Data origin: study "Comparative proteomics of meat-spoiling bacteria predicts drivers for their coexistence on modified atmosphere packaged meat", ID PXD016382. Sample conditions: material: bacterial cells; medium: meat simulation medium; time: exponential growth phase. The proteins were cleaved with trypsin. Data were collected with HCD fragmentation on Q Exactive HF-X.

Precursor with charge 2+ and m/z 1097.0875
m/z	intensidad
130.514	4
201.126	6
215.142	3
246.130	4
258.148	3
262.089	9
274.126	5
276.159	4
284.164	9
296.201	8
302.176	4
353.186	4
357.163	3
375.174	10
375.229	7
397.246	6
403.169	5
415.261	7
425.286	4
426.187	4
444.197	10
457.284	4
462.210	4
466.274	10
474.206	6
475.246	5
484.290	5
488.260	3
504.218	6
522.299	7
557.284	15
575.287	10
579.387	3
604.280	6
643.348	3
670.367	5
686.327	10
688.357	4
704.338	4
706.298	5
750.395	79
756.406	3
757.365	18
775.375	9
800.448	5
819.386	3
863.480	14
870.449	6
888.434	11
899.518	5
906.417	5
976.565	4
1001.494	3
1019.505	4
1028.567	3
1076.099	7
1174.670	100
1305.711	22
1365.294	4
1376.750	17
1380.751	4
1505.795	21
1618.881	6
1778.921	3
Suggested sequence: ISITC[+57.0215]IEAMPTLLPMFVEK
Conf.: firm
Modifications: carbamidomethylation on C5
Elemental formula: C99H165N21O28S3
Calculated monoisotopic mass: 2192.1295 Da
Intensity explained: 72%
Cleavages seen: 13 of 18
Measured neutral mass: 2192.160 Da
Fragment matches: 276.159 y2, 375.229 y3, 522.299 y4, 750.395 y6, 863.480 y7, 976.565 y8, 1174.670 y10, 1305.711 y11, 1376.750 y12, 1505.795 y13, 1618.881 y14, 1778.921 y15, 201.126 b2, 415.261 b4, 1019.505 b9, 258.148 y2-H2O, 296.201 b3-H2O, 397.246 b4-H2O, 557.284 b5-H2O, 670.367 b6-H2O, 870.449 b8-H2O, 1001.494 b9-H2O, 215.142 int. IT, 246.130 int. C[+57.0215]I-CO, 262.089 int. TC[+57.0215], 274.126 int. C[+57.0215]I, 284.164 int. SIT-H2O, 302.176 int. SIT, 357.163 int. ITC[+57.0215]-H2O, 375.174 int. ITC[+57.0215], 403.169 int. C[+57.0215]IE, 462.210 int. SITC[+57.0215], 474.206 int. C[+57.0215]IEA, 475.246 int. PMFV, 488.260 int. ITC[+57.0215]I, 504.218 int. TC[+57.0215]IE